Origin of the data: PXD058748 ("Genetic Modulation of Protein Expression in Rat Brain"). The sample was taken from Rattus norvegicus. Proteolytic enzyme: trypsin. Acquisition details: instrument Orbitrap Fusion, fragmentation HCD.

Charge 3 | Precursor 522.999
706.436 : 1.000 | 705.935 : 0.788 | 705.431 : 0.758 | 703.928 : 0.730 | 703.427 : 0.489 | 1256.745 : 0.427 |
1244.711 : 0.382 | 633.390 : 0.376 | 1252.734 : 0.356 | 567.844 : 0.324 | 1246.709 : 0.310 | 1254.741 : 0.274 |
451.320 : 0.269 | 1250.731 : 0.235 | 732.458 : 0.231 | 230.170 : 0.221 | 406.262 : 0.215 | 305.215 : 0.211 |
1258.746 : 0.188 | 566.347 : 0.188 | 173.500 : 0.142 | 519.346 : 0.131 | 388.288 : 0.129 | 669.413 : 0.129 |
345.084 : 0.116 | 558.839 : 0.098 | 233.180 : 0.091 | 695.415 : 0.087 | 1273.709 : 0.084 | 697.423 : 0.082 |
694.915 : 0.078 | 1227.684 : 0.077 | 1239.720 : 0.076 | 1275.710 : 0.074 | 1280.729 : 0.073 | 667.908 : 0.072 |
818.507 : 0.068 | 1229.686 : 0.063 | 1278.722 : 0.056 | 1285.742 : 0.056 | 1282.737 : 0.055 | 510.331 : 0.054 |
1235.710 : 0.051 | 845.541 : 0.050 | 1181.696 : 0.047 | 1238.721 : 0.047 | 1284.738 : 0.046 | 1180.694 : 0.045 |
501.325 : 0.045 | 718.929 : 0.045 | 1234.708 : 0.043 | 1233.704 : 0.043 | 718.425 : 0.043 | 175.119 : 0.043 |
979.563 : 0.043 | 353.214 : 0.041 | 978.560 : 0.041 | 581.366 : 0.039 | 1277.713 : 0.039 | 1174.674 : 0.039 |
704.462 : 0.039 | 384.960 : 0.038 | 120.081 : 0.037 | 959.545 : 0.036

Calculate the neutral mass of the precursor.
Applying (m/z − 1.00728) × 3 yields 1565.975 Da.

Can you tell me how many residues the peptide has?
Number of residues: 8.

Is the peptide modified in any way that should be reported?
Yes, as follows: a TMTpro tag on the N-terminus and a TMTpro tag on K8.

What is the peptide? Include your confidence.
1) [TMTpro]-TINVIRDK[TMTpro]	0.99

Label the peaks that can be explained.
451.320 [y1 +K[TMTpro]], 566.347 [y2 +D], 581.366 [y7++], 406.262 [b1 +[TMTpro]-T], 519.346 [b2 +I], 633.390 [b3 +N], 732.458 [b4 +V], 845.541 [b5 +I], 501.325 [b6++ +R], 558.839 [b7++ +D], 353.214 [y3-NH3++], 818.507 [y4-NH3], 704.462 [a4], 305.215 [tag ion]